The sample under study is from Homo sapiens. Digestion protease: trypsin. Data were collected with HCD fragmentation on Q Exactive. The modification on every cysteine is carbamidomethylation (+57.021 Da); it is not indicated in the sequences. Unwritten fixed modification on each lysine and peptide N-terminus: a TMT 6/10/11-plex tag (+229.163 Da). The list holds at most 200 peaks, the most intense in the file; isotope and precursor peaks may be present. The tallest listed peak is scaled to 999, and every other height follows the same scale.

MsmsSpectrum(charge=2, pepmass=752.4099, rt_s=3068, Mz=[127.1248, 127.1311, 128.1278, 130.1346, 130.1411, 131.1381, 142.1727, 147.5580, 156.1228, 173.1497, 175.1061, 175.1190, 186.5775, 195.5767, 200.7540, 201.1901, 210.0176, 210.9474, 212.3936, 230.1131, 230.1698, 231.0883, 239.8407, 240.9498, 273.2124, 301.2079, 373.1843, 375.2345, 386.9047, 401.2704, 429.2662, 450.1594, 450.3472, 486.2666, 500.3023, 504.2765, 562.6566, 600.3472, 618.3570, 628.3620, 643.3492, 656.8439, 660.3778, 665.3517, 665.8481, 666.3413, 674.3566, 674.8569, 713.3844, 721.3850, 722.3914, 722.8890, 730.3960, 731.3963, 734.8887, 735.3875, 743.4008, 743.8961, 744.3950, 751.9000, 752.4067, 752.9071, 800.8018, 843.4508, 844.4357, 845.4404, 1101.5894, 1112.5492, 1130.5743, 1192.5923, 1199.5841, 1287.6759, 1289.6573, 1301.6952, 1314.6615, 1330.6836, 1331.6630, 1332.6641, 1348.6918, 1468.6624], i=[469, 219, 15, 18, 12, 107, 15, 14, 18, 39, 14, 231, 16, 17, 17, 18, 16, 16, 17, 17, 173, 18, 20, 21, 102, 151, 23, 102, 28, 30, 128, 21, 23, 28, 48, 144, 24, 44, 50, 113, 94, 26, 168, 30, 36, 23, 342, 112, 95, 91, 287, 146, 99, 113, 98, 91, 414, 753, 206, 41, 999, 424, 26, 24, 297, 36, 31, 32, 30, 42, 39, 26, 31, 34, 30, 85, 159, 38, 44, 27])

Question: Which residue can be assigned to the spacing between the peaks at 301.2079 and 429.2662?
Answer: Observed 128.0583, residue mass 128.0586, matched to glutamine (Q).

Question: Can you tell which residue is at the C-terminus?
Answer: Arginine, symbol R.

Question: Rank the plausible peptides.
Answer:
1) AQAQTDRESLR, probability 99%

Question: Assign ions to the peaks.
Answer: 127.1248 reporter; 127.1311 reporter; 128.1278 reporter; 130.1346 reporter; 130.1411 reporter; 131.1381 reporter; 175.1190 y(1); 230.1131 int. QT; 230.1698 tag ion; 273.2124 a(1); 301.2079 b(1); 373.1843 int. TDR; 375.2345 y(3); 401.2704 a(2); 429.2662 b(2); 486.2666 y(4)-H2O; 500.3023 b(3); 504.2765 y(4); 628.3620 b(4); 643.3492 y(5)-NH3; 656.8439 b(10)-NH3++; 660.3778 y(5); 665.3517 b(10)++; 665.8481 b(10)++ isotope; 743.4008 p-H2O++; 743.8961 p-NH3++; 744.3950 p-NH3++ isotope; 752.4067 p++; 752.9071 p++ isotope; 844.4357 b(6); 845.4404 b(6) isotope; 1112.5492 b(8)-NH3; 1199.5841 b(9)-NH3